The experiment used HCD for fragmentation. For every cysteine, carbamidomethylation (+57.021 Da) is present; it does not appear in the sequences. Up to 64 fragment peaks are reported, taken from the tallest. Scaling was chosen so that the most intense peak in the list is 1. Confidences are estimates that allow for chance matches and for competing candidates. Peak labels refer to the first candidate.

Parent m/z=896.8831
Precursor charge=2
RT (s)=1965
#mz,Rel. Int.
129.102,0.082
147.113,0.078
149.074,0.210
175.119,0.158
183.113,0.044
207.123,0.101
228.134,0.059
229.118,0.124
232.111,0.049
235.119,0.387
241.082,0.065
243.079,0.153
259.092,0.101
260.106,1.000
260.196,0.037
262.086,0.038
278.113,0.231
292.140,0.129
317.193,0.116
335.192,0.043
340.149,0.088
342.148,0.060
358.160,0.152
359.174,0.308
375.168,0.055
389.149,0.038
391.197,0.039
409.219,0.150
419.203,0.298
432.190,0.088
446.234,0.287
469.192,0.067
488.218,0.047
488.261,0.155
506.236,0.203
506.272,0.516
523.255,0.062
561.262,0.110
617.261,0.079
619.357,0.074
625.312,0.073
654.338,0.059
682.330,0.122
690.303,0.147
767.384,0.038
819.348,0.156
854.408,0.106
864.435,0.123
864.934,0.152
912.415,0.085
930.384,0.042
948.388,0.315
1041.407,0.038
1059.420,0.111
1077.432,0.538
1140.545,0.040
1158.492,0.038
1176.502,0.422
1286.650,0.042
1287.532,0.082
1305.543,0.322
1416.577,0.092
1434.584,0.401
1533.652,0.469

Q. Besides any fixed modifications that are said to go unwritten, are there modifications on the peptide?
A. No, nothing to report.

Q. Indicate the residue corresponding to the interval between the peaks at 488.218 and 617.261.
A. Measured gap 129.043 versus residue mass 129.043: a match to glutamate (E).

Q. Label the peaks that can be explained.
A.
175.119  y1
317.193  y3
446.234  y4
561.262  y5
690.303  y6
819.348  y7
948.388  y8
1077.432  y9
1176.502  y10
1305.543  y11
1434.584  y12
1533.652  y13
260.106  b2
359.174  b3
488.218  b4
617.261  b5
930.384  y8-H2O
1059.420  y9-H2O
1158.492  y10-H2O
1287.532  y11-H2O
1416.577  y12-H2O
243.079  b2-NH3
342.148  b3-NH3
232.111  a2
228.134  internal QV
229.118  internal VE
241.082  internal EE-H2O
259.092  internal EE
340.149  internal VEE-H2O
358.160  internal VEE

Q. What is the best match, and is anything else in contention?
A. MQVEEVEEEEDEAAR
Certainty: almost certain, 99%
Also possible: nothing close

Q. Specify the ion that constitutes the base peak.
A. Peak m/z 260.106 -> b2: the first 2 residues (MQ), charge 1+.